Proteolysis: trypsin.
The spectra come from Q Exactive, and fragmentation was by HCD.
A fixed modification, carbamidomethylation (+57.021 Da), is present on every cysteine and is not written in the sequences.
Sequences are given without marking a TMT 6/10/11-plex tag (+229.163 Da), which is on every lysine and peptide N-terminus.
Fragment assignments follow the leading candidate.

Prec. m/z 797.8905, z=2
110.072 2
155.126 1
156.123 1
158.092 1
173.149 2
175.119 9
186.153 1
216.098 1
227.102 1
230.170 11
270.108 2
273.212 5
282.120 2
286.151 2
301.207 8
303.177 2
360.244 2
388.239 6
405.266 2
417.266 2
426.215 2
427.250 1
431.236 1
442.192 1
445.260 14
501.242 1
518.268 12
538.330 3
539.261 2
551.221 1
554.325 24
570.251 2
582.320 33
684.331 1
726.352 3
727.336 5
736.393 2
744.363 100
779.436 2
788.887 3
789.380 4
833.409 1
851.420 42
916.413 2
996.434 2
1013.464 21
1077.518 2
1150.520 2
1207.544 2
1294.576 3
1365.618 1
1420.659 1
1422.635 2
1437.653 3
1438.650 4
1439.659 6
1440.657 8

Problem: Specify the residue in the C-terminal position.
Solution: Arginine, symbol R.

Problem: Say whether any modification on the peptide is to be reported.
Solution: Nope.

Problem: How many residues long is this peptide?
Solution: Number of residues: 13.

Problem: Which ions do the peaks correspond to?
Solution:
y1 +R	175.119
y2 +Q	303.177
y3 +Q	431.236
y4 +S	518.268
y6 +PE	744.363
y8 +GD	916.413
y9 +P	1013.464
y10 +H	1150.520
y11 +G	1207.544
y12 +S	1294.576
b1 +A	301.207
b2 +S	388.239
b3 +G	445.260
b4 +H	582.320
b6 +PG	736.393
b7 +D	851.420
b7(2+)	426.215
b9 +PE	1077.518
b9(2+)	539.261
b12 +SQQ	1420.659
y1-NH3	158.092
y2-NH3	286.151
y4-NH3	501.242
y6-H2O	726.352
y6-NH3	727.336
y9-NH3	996.434
b3-H2O	427.250
b7-H2O	833.409
a1	273.212
a2	360.244
a3	417.266
a4	554.325
prec-H2O(2+)	788.887
prec-NH3(2+)	789.380
internal SQ	216.098
internal PE	227.102
internal PGD	270.108
internal SGH	282.120
internal PESQ	442.192
internal PESQQ	570.251
immonium H	110.072
cleaved tag	230.170

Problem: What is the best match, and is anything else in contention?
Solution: ASGHPGDPESQQR
Probability correct: 99%

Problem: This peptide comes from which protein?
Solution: Talin 1 (Tln1, G3V852), residues 1221 to 1233 (not unique: other genes encoding it, 1).

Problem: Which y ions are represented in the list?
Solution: y1, y2, y3, y4, y6, y8, y9, y10, y11 and y12.